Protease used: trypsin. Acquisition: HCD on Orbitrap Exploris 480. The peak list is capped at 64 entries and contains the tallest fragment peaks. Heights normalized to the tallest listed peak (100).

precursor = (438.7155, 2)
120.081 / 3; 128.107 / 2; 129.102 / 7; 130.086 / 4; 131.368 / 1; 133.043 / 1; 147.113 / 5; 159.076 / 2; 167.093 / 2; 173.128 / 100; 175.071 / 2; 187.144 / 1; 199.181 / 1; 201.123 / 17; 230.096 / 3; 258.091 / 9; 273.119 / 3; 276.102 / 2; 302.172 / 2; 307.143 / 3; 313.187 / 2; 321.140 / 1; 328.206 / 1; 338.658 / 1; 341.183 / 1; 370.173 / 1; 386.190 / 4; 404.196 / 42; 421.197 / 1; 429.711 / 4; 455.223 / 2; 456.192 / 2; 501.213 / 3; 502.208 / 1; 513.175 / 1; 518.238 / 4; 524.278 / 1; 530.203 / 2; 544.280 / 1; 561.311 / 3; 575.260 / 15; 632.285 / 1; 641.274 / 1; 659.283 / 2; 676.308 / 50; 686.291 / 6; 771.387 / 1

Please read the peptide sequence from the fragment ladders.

The 2+ precursor at m/z 438.7155 corresponds to a neutral mass of 875.416 Da.

With water plus a proton (19.018) as the starting point, the y ladder from the C-terminus reads:
y1 147.113: +128.095 = K
y2 307.143: +160.030 = C(+57.02)
y3 404.196: +97.053 = P
y4 518.238: +114.042 = N
y5 575.260: +57.022 = G
y6 676.308: +101.048 = T
What remains between the final y ion and the whole peptide (MH+)? 200.12 = maybe L/I + S, or T + V; order not shown

The b ladder begins at 1.007 (a proton) and is read from the N-terminus:
b2 201.123: +200.116 = maybe L/I + S, or T + V; order not shown
b3 302.172: +101.049 = T

The steps fix [gap 200.116]TGNPC(+57.02)K, where a mass stands for residues that they leave open.

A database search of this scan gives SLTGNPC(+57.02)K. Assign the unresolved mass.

SL weighs 200.116, for the gap of 200.116.
Whole peptide: calculated 875.417 Da, measured 875.416.

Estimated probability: 0.99
Assignments:
m/z 129.102: y1-H2O
m/z 130.086: y1-NH3
m/z 133.043: imm(C(cam))
m/z 147.113: y1
m/z 159.076: internal TG
m/z 173.128: a2
m/z 201.123: b2
m/z 230.096: internal PC(+57.02)-CO
m/z 258.091: internal PC(+57.02)
m/z 273.119: internal TGN
m/z 302.172: b3
m/z 307.143: y2
m/z 338.658: y6++
m/z 341.183: b4-H2O
m/z 370.173: internal TGNP
m/z 386.190: y7-H2O++
m/z 404.196: y3
m/z 429.711: prec-H2O++
m/z 455.223: b5-H2O
m/z 501.213: y4-NH3
m/z 518.238: y4
m/z 575.260: y5
m/z 659.283: y6-NH3
m/z 676.308: y6
m/z 771.387: y7-H2O